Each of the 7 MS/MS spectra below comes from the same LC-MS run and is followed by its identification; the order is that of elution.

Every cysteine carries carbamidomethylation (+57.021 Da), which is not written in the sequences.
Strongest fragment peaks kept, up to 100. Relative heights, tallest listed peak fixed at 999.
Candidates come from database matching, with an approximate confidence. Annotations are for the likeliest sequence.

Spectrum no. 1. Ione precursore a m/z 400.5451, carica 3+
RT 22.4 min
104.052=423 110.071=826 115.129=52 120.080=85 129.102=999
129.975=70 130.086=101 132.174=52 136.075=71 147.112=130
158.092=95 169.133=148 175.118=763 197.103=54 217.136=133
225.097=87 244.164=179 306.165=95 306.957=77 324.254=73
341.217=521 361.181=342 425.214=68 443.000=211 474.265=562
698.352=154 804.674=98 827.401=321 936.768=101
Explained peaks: 104.052 -> Imm-M | 110.071 -> Imm-H | 158.092 -> y1-NH3 | 175.118 -> y1 | 197.103 -> internal SH-CO | 225.097 -> internal SH | 306.165 -> y5(2+) | 361.181 -> y3 | 474.265 -> y4 | 698.352 -> y6 | 827.401 -> y7
Plausible peptides:
  KIMESHIADR (very strong)
PTMs: none
Precursor mass error: +0.5 ppm

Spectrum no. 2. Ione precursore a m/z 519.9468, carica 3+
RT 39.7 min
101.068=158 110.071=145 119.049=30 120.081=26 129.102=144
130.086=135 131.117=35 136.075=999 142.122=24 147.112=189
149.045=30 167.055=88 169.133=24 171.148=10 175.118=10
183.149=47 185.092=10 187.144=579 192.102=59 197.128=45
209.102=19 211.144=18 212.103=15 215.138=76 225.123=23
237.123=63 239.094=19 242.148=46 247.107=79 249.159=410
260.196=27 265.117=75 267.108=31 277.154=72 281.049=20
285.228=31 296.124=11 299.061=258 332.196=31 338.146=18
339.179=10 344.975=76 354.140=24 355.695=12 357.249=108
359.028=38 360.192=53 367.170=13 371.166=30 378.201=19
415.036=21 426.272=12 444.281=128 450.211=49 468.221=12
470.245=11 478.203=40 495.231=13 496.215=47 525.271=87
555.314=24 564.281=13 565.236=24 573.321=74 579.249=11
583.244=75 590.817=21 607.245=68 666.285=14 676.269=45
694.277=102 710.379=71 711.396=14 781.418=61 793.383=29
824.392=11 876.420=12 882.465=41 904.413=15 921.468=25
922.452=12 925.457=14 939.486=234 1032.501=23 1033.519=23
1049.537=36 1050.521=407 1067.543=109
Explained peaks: 110.071 -> Imm-H | 129.102 -> y1-H2O | 130.086 -> y1-NH3 | 136.075 -> Imm-Y | 147.112 -> y1 | 183.149 -> internal PL-CO | 185.092 -> internal SP | 187.144 -> internal TI-CO | 197.128 -> internal TI-H2O | 209.102 -> internal AH | 211.144 -> internal PL | 215.138 -> internal TI | 237.123 -> internal YT-CO | 242.148 -> internal IQ | 247.107 -> internal YT-H2O | 249.159 -> a2 | 260.196 -> y2 | 265.117 -> internal YT | 267.108 -> internal HE | 277.154 -> b2 | 338.146 -> internal AHE | 354.140 -> internal HES | 355.695 -> y6(2+) | 357.249 -> y3 | 360.192 -> b3-H2O | 367.170 -> internal GTAH | 378.201 -> b3 | 426.272 -> y4-H2O | 444.281 -> y4 | 470.245 -> y9(2+) | 525.271 -> y10-H2O(2+) | 555.314 -> y5-H2O | 573.321 -> y5 | 590.817 -> y11(2+) | 710.379 -> y6 | 781.418 -> y7 | 882.465 -> y8 | 921.468 -> y9-H2O | 922.452 -> y9-NH3 | 939.486 -> y9 | 1049.537 -> y10-H2O | 1050.521 -> y10-NH3 | 1067.543 -> y10
Plausible peptides:
  IYTIQGTAHESPLK (very strong)
PTMs: none
Precursor mass error: -0.8 ppm

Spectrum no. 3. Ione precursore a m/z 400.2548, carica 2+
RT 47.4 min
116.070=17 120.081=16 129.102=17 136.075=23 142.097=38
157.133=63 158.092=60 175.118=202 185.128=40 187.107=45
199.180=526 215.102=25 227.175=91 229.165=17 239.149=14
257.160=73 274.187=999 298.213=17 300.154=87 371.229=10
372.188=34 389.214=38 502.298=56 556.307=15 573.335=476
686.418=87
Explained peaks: 157.133 -> internal IA-CO | 158.092 -> y1-NH3 | 175.118 -> y1 | 185.128 -> internal IA | 187.107 -> internal DV-CO | 199.180 -> a2 | 215.102 -> internal DV | 227.175 -> b2 | 257.160 -> y2-NH3 | 274.187 -> y2 | 298.213 -> b3 | 300.154 -> internal ALD | 372.188 -> y3-NH3 | 389.214 -> y3 | 502.298 -> y4 | 556.307 -> y5-NH3 | 573.335 -> y5 | 686.418 -> y6
Plausible peptides:
  LIALDVR (very strong)
PTMs: none
Precursor mass error: -1.6 ppm

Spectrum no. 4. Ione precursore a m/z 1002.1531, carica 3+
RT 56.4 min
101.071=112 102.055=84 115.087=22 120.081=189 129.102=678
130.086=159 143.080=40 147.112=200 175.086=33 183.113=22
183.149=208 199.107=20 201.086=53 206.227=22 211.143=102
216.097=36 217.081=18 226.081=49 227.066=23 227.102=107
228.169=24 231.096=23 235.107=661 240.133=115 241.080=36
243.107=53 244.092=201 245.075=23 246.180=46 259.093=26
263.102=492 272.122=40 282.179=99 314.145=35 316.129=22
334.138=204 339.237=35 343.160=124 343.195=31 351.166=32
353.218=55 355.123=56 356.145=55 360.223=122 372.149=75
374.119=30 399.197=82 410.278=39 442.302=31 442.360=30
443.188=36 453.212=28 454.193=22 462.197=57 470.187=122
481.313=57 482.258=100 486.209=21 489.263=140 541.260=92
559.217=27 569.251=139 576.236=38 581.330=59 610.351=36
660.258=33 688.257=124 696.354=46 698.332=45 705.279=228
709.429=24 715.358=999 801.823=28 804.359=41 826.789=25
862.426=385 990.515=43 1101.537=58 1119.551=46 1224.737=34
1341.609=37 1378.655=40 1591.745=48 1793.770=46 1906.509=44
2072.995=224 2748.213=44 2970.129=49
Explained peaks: 101.071 -> Imm-Q | 102.055 -> Imm-E | 115.087 -> internal AA-CO | 120.081 -> Imm-F | 129.102 -> y1-H2O | 130.086 -> y1-NH3 | 143.080 -> internal AA | 147.112 -> y1 | 183.149 -> internal PI-CO | 199.107 -> internal PE-CO | 201.086 -> internal AE | 211.143 -> internal PI | 216.097 -> internal NE-CO | 217.081 -> internal DE-CO | 226.081 -> internal NE-H2O | 227.066 -> internal DE-H2O | 227.102 -> internal PE | 228.169 -> y2-H2O | 231.096 -> internal EE-CO | 235.107 -> a2 | 241.080 -> internal EE-H2O | 243.107 -> internal QN | 244.092 -> internal NE | 245.075 -> internal DE | 246.180 -> y2 | 259.093 -> internal EE | 263.102 -> b2 | 272.122 -> internal AAE | 282.179 -> internal PIA | 314.145 -> internal AQN | 316.129 -> b3-H2O | 334.138 -> b3 | 339.237 -> internal KPI | 343.160 -> internal NEV | 343.195 -> y3-NH3 | 353.218 -> internal PIAA | 356.145 -> internal PEE | 360.223 -> y3 | 372.149 -> internal QNE | 374.119 -> internal DEE | 443.188 -> internal AQNE | 462.197 -> b4 | 470.187 -> internal PEEN | 482.258 -> internal PIAAE | 489.263 -> y4 | 559.217 -> b5-NH3 | 569.251 -> internal PEENV | 576.236 -> b5 | 581.330 -> internal PIAAEV | 688.257 -> b6-NH3 | 698.332 -> y6-NH3 | 705.279 -> b6 | 715.358 -> y6 | 862.426 -> y7 | 990.515 -> y8 | 1119.551 -> y9 | 1591.745 -> y13 | 2072.995 -> y18
Plausible peptides:
  DFAQNEVKPIAAEVDEEEKFPEENVK (very strong)
PTMs: none
Precursor mass error: +0.8 ppm

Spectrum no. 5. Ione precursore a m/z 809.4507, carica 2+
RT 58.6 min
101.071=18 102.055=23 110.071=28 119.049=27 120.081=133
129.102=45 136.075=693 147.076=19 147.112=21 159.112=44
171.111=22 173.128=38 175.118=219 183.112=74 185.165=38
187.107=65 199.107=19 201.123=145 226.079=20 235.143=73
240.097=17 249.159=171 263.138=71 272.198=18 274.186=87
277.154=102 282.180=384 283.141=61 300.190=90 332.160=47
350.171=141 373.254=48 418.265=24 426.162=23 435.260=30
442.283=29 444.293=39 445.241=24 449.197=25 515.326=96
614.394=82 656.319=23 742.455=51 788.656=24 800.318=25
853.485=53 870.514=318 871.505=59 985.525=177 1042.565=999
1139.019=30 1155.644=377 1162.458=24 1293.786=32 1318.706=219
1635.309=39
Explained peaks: 101.071 -> Imm-Q | 136.075 -> Imm-Y | 159.112 -> internal SV-CO | 171.111 -> internal LG | 173.128 -> a2 | 175.118 -> y1 | 183.112 -> b2-H2O | 187.107 -> internal SV | 201.123 -> b2 | 235.143 -> internal VY-CO | 249.159 -> internal YL-CO | 263.138 -> internal VY | 272.198 -> a3 | 274.186 -> y2 | 277.154 -> internal YL | 282.180 -> b3-H2O | 300.190 -> b3 | 332.160 -> internal SVY-H2O | 350.171 -> internal SVY | 373.254 -> y3 | 444.293 -> y4 | 445.241 -> b4-H2O | 515.326 -> y5 | 614.394 -> y6 | 742.455 -> y7 | 853.485 -> y8-NH3 | 870.514 -> y8 | 1042.565 -> y10 | 1155.644 -> y11 | 1318.706 -> y12
Plausible peptides:
  ISVYLGDQQVAAVVR (very strong)
PTMs: none
Precursor mass error: -1.1 ppm

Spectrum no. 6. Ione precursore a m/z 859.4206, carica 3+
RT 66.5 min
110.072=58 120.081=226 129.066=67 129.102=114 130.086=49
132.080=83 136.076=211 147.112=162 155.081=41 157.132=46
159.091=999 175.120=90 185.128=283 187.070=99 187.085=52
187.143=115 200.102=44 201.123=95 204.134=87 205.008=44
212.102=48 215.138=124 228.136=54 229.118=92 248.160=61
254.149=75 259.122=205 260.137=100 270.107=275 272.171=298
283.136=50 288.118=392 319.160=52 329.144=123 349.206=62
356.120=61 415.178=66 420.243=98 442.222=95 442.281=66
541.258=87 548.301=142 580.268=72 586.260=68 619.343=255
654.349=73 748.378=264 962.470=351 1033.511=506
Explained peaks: 129.102 -> y1-H2O | 130.086 -> y1-NH3 | 147.112 -> y1 | 159.091 -> Imm-W | 187.070 -> b2 | 187.143 -> internal TL-CO | 200.102 -> internal AQ | 201.123 -> internal EV-CO | 215.138 -> internal TL | 229.118 -> internal EV | 248.160 -> y2 | 270.107 -> b3-H2O | 288.118 -> b3 | 329.144 -> internal EAQ | 349.206 -> y3 | 415.178 -> internal ADVE | 420.243 -> y4 | 541.258 -> b6-H2O | 548.301 -> y5 | 619.343 -> y6 | 654.349 -> b7-H2O | 748.378 -> y7 | 962.470 -> y9 | 1033.511 -> y10
Plausible peptides:
  ADTLGTIEVNGNATWADVEAQATTK (strong)
PTMs: none
Precursor mass error: -0.1 ppm

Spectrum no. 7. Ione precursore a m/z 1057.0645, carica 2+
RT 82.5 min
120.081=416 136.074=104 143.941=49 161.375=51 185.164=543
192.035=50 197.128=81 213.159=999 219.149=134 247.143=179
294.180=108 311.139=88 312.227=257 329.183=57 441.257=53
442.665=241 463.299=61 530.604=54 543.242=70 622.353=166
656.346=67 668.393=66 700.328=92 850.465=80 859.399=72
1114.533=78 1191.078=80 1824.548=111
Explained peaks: 120.081 -> Imm-F | 136.074 -> Imm-Y | 185.164 -> a2 | 213.159 -> b2 | 219.149 -> internal VF-CO | 247.143 -> internal VF | 294.180 -> y2 | 311.139 -> internal FY | 312.227 -> b3 | 329.183 -> internal INT | 622.353 -> b5 | 850.465 -> y7
Plausible peptides:
  VIVFYDGEQIVDINTLFK (strong)
PTMs: none
Precursor mass error: +0.1 ppm

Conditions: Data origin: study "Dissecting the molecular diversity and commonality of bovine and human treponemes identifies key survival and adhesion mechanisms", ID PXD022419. The sample: material: cell pellet. Digest: trypsin. Acquisition instrument: Q Exactive.